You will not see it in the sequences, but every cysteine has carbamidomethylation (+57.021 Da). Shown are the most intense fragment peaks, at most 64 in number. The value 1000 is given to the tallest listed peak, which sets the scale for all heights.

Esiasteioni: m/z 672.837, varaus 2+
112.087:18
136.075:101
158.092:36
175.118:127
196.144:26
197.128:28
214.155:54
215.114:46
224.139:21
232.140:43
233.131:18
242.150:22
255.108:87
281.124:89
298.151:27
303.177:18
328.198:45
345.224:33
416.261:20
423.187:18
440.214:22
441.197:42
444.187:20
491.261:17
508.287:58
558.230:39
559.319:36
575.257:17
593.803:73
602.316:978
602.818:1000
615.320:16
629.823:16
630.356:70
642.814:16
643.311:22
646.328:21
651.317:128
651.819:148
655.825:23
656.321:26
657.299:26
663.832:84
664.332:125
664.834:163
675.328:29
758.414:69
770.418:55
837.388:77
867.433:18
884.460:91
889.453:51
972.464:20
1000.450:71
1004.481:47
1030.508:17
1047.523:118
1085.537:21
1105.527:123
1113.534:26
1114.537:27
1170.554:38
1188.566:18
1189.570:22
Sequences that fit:
#1 [Delta:H(2)C(2)]-DRYNVYYLGR: fairly high
PTMs: an acetaldehyde adduct on the N-terminus
Calculated monoisotopic mass: 1343.6622 Da
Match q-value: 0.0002
Residues whose order the peaks leave open: V5-Y6
What each peak is:
112.09	immonium R-NH3
136.08	immonium Y
158.09	y1-NH3
175.12	y1
215.11	y2-NH3
232.14	y2
281.12	b2-NH3
298.15	b2
328.20	y3-NH3
345.22	y3
440.21	internal-YYL
444.19	b3-NH3
491.26	y4-NH3
508.29	y4
558.23	b4-NH3
575.26	b4
593.80	y9-NH3++
602.32	y9++
602.82	y9++ isotope
657.30	b5-NH3
663.83	precursor-H2O++
664.33	precursor-H2O++ isotope
664.83	precursor-H2O++ 2nd isotope
770.42	y6
837.39	b6
867.43	y7-NH3
884.46	y7
1000.45	b7
1047.52	y8
1085.54	a8
1113.53	b8
1114.54	b8 isotope
1170.55	b9

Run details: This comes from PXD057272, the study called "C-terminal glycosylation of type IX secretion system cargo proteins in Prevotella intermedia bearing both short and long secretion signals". Source organism: Prevotella intermedia ATCC 25611 = DSM 20706. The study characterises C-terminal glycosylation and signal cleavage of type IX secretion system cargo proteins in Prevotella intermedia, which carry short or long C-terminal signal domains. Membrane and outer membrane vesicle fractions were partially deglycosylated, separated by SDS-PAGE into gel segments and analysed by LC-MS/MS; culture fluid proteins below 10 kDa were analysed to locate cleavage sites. Sample conditions: strain: ATCC 25611; medium: brain-heart infusion and tryptic soy broth with hemin, vitamin K and cysteine; time: 24 h growth. Digestion enzyme: trypsin. Fragmentation was carried out by HCD, with Orbitrap Fusion Lumos as the instrument.